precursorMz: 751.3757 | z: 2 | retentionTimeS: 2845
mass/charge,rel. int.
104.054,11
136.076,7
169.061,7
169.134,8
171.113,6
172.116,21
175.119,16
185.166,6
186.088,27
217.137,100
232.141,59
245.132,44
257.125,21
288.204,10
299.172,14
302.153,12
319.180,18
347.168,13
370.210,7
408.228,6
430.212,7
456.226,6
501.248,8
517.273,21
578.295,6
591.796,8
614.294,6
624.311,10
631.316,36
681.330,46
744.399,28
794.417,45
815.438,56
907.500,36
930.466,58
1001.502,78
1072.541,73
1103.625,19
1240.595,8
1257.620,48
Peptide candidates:
1. MLGQAADALNGLDGR (0.99)
Chemical formula: C61H104N20O22S
Monoisotopic mass: 1500.7355 Da
Error: +0.9 ppm
Matched intensity: 75%
Backbone bonds with an ion: 12 of 14
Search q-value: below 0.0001
Taxon: Frankia alni
Precursor neutral mass: 1500.737 Da
Fragment assignments: a2 at 217.137; y10 at 1001.502; y11 at 1072.541; y2 at 232.141; y9 at 930.466; y8 at 815.438; y13 at 1257.620; b2 at 245.132; y6 at 631.316; y7 at 744.399; internal GQ at 186.088; internal GQA at 257.125; y5 at 517.273; y1 at 175.119; internal LGQ at 299.172; y3 at 347.168; b3 at 302.153; immonium M at 104.054; b5 at 501.248; y13-17 at 1240.595; y12-18(2+) at 591.796; internal LGQA at 370.210; b4 at 430.212; y6-17 at 614.294; internal LG at 171.113

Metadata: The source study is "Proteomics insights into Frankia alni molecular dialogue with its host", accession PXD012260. Organism of origin: Frankia alni ACN14a. enzyme=trypsin. Instrument of acquisition: Q Exactive.